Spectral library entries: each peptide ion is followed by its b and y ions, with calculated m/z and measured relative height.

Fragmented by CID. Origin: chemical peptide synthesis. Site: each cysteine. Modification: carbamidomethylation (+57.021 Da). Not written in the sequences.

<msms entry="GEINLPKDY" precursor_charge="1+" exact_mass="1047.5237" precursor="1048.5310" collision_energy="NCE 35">
<mz>414.1983 425.2031 522.2559 527.2824 624.3351 635.3399 749.3828 752.4301 862.4669 867.4570</mz>
<intensity>4 5 100 10 3 12 9 3 23 38</intensity>
<annotation>"b4" "y3" "y4" "b5" "b6" "y5" "y6" "b7" "y7" "b8"</annotation>
</msms>

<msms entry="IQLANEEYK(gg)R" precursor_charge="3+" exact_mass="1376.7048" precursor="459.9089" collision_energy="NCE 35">
<mz>175.1190 242.1499 290.6637 355.2340 417.2568 419.7063 426.2711 476.7278 512.2463 540.3140 568.7884 580.3202 632.8177 669.3566 709.3628 798.3992 838.4053</mz>
<intensity>2 23 5 9 9 1 5 4 20 6 100 20 18 5 5 3 1</intensity>
<annotation>"y1" "b2" "y3++" "b3" "y2" "y5++" "b4" "y6++" "y7++" "b5" "y8++" "y3" "y9++" "b6" "y4" "b7" "y5"</annotation>
</msms>

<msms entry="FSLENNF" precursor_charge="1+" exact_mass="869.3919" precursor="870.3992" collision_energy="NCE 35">
<mz>348.1918 394.1721 477.2344 523.2147 591.2773 636.2988 705.3203 723.3308</mz>
<intensity>9 27 15 29 44 67 100 12</intensity>
<annotation>"b3" "y3" "b4" "y4" "b5" "y5" "b6" "y6"</annotation>
</msms>